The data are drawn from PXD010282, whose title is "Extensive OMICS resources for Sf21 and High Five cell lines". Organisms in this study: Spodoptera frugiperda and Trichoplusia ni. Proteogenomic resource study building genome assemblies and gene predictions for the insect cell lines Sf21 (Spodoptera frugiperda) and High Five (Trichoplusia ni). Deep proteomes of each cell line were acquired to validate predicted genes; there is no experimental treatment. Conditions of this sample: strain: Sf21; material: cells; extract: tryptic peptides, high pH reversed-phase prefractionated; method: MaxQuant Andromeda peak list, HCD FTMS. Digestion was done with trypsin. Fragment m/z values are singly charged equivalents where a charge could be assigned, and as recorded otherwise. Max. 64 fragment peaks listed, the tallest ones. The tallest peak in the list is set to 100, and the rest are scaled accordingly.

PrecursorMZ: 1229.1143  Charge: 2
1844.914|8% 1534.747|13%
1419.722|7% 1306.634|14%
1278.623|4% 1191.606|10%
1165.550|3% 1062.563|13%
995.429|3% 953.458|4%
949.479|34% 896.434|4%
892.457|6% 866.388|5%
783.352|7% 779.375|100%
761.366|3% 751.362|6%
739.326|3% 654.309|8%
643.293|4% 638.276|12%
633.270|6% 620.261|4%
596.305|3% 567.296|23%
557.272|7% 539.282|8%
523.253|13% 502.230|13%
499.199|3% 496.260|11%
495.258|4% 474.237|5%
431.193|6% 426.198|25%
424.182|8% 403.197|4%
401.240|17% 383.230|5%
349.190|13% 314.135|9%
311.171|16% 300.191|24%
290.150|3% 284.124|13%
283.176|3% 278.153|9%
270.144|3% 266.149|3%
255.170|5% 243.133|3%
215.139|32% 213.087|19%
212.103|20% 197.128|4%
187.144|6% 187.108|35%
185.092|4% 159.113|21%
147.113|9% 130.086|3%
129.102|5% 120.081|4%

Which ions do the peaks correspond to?
147.113 (y1 +K); 278.153 (y2 +M); 349.190 (y3 +A); 496.260 (y4 +F); 567.296 (y5 +A); 779.375 (y7 +PD); 892.457 (y8 +I); 949.479 (y9 +G); 1062.563 (y10 +I); 1191.606 (y11 +E); 596.305 (y11++); 1306.634 (y12 +D); 1419.722 (y13 +I); 1534.747 (y14 +D); 1844.914 (y17 +PNV); 187.108 (b2 +SV); 300.191 (b3 +I); 401.240 (b4 +T); 129.102 (y1-H2O); 130.086 (y1-NH3); 761.366 (y7-H2O); 383.230 (b4-H2O); 159.113 (a2); 185.092 (int PD-CO); 187.144 (int IT-CO); 197.128 (int IT-H2O); 212.103 (int PN); 213.087 (int PD); 215.139 (int IT); 243.133 (int EI); 284.124 (int PDA); 290.150 (int AFA); 311.171 (int PNV); 314.135 (int TPD); 424.182 (int PDPN); 426.198 (int DPNV); 431.193 (int PDAF); 502.230 (int PDAFA); 523.253 (int PDPNV); 539.282 (int PNVDI); 633.270 (int PDAFAM); 638.276 (int PDPNVD); 654.309 (int PNVDID); 120.081 (F immonium)

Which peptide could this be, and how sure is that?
{"SVITPDPNVDIDEIGIPDAFAMK": "99%"}

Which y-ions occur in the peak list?
y1, y2, y3, y4, y5, y7, y8, y9, y10, y11, y12, y13, y14 and y17.